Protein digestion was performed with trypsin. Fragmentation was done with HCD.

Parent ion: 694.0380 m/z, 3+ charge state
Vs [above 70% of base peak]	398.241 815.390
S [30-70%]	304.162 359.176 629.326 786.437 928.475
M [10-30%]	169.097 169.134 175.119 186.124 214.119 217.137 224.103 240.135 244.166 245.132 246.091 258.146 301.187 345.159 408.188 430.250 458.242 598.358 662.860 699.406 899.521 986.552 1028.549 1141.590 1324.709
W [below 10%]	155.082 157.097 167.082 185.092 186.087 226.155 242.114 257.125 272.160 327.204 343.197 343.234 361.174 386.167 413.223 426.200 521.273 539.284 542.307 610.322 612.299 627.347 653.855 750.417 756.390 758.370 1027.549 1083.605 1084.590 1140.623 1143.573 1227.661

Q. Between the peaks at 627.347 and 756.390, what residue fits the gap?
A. Difference 129.043, in line with glutamate (E) (residue mass 129.043).

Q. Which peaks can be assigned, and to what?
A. 169.097 = b2-H2O, 224.103 = int. PSG-H2O, 226.155 = y2-H2O, 240.135 = b3-H2O, 242.114 = int. PSG, 244.166 = y2, 257.125 = int. ANA, 258.146 = b3, 272.160 = int. SAI, 301.187 = y3, 343.197 = int. SAIA, 386.167 = int. ANAE, 398.241 = y4, 426.200 = int. PSGPS, 539.284 = b6-NH3, 542.307 = y11(2+), 598.358 = y6, 610.322 = b7-NH3, 627.347 = b7, 653.855 = y14-H2O(2+), 662.860 = y14(2+), 699.406 = y7, 756.390 = b8, 786.437 = y8, 899.521 = y9, 986.552 = y10, 1083.605 = y11, 1140.623 = y12, 1227.661 = y13, 1324.709 = y14

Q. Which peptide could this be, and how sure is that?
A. VSAIANAEPSGPSISTSIPGPK [0.99]